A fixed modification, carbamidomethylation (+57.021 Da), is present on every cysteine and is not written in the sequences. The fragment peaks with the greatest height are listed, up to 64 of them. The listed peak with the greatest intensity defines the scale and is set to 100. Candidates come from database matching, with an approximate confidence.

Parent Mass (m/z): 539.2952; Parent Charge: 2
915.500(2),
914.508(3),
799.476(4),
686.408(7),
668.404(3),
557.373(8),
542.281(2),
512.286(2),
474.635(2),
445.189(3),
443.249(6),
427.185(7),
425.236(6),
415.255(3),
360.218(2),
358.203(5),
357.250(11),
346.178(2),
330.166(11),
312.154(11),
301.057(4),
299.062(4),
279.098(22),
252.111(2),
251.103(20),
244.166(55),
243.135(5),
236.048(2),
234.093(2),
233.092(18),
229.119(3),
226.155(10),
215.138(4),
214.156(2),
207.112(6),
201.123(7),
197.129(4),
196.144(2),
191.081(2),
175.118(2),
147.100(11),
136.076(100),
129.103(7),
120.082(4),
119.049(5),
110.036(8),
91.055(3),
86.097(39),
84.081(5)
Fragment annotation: imm(Y) = 136.076 | y2 = 244.166 | imm(L/I) = 86.097 | b2 = 279.098 | a2 = 251.103 | y3 = 357.250 | int(IES) = 330.166 | int(IES-H2O) = 312.154 | y2-H2O = 226.155 | y1-H2O = 129.103 | int(SI) = 201.123 | y6 = 686.408 | int(IESI) = 443.249 | int(IE) = 243.135 | imm(K-NH3) = 84.081 | int(IE-CO) = 215.138 | int(DI) = 229.119 | y6-H2O = 668.404
Match: YDIESILPK
Probability: 99%
Could also be: none close
Mods: none; Monoisotopic mass: 1076.5754 Da; Precursor error: +0.4 ppm; Matched intensity: 71%; Bond coverage: 4 of 8; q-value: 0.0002; Protein: Aspartate--ammonia ligase (asnA, Q97NQ0); Location: 155-163; Residues the ladder does not order: Y1-D2, E4-I6, P8-K9

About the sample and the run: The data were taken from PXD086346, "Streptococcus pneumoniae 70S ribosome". Sample origin: Streptococcus pneumoniae TIGR4. Experimental condition: strain: TIGR4; material: purified 70S ribosome; extract: in-gel trypsin digest, three gel slices. The digestion used trypsin. Measured on Q Exactive HF.